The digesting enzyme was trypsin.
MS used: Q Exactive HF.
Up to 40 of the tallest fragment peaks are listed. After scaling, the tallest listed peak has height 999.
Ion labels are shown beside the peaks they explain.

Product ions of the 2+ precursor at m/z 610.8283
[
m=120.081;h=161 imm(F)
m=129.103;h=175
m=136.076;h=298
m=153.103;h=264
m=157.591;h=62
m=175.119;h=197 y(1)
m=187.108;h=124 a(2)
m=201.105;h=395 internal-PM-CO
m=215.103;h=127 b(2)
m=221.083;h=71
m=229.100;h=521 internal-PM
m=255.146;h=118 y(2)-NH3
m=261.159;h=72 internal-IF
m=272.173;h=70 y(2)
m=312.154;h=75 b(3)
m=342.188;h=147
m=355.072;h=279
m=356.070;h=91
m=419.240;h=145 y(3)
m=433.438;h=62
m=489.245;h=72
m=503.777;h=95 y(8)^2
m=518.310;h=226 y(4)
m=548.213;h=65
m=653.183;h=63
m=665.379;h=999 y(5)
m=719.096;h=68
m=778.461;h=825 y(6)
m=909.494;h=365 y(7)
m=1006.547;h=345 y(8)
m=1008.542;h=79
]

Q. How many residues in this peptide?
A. 10 amino acid residues.

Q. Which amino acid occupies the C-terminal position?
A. Arginine, symbol R.

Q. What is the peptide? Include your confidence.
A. {"VDPMIFVFPR": "secure, 99%"}

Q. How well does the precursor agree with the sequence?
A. Calculation gives m/z 610.8285, hence an error of -0.2 ppm.

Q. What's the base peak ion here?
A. The identity of the m/z 665.379 peak is y(5): the last 5 residues (FVFPR), charge 1+.

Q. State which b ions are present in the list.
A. b2 and b3.